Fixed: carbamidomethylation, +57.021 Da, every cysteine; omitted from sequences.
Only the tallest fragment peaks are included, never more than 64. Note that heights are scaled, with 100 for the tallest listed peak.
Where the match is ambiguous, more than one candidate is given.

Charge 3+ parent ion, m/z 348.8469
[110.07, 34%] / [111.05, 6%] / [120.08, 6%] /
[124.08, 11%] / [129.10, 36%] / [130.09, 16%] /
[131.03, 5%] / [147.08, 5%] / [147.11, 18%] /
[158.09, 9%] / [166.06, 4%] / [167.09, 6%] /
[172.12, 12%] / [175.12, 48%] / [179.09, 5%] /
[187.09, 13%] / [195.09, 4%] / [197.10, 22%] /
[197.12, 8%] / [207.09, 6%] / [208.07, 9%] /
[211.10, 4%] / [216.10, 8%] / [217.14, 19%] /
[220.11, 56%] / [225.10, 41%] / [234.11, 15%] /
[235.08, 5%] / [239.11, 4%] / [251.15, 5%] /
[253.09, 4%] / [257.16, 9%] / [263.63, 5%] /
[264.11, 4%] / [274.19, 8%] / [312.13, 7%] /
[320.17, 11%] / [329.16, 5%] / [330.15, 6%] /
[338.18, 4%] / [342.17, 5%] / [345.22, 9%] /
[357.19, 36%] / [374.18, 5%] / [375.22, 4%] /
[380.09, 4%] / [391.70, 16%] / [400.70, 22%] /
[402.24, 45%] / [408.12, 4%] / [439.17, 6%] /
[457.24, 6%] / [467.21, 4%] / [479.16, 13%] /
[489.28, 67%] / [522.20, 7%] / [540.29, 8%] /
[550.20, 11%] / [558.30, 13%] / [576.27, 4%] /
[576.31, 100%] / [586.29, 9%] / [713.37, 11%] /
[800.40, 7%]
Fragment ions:
| m/z | ion |
|---|---|
| 175.12 | y1 +R |
| 274.19 | y2 +V |
| 345.22 | y3 +A |
| 402.24 | y4 +G |
| 489.28 | y5 +S |
| 576.31 | y6 +S |
| 713.37 | y7 +H |
| 357.19 | y7++ |
| 800.40 | y8 +S |
| 400.70 | y8++ |
| 457.24 | y9++ +L |
| 158.09 | y1-NH3 |
| 257.16 | y2-NH3 |
| 558.30 | y6-H2O |
| 391.70 | y8-H2O++ |
| 217.14 | a2 |
| 197.10 | int SH-CO |
| 207.09 | int SH-H2O |
| 216.10 | int SGA |
| 225.10 | int SH |
| 312.13 | int SHS |
| 320.17 | int LSH-H2O |
| 338.18 | int LSH |
| 110.07 | imm H |
Sequences that fit:
1. MLSHSSGAVR (99%)
PTMs: none; Formula: C42H73N15O14S; Error: +0.6 ppm; Cleavages seen: 9 of 9; Source protein: Protein FAM234A (FAM234A, Q9H0X4); Residues: 320-329; Organism: Homo sapiens; Measured neutral mass: 1043.519 Da; Residues the ladder does not order: none

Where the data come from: Sample organism: Homo sapiens. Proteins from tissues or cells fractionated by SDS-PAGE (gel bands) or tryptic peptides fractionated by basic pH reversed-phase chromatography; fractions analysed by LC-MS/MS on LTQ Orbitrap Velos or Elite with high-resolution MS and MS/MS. Recorded for this sample: clinical group: histologically normal; time: adult; material: platelets; extract: SDS-PAGE gel protein fractionation; method: gel fractionation, LTQ Orbitrap Elite; fraction: 06. The enzyme used for digestion was trypsin. Method used for fragmentation: HCD.